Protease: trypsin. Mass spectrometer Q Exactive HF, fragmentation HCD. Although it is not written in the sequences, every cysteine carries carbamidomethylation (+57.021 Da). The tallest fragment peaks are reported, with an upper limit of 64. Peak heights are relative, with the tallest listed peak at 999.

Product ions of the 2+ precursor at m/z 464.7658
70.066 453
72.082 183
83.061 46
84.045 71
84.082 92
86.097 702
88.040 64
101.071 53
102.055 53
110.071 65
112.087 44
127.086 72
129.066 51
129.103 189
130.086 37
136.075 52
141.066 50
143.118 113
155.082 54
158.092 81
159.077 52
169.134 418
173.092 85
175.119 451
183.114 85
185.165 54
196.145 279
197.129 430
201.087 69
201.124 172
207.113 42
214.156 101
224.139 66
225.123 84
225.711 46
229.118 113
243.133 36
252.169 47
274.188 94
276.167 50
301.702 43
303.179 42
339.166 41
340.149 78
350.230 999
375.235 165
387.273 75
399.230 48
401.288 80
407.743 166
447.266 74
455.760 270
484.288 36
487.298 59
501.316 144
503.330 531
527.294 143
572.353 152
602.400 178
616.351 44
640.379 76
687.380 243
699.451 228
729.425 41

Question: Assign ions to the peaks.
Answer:
immonium V 72.082
immonium Q-NH3 84.045
immonium L/I 86.097
immonium D 88.040
a1 101.071
immonium R-NH3 112.087
y1-NH3 158.092
y1 175.119
a2 214.156
b2-H2O 224.139
b2-NH3 225.123
y2 274.188
b3-H2O 339.166
b3-NH3 340.149
y3 387.273
precursor-H2O^2+ 455.760
y4-NH3 484.288
y4 501.316
y5 572.353
y6 687.380

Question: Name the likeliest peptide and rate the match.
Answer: QLDANLVR [0.99]

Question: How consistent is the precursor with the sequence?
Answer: Calculated m/z: 464.7642; error: +3.5 ppm.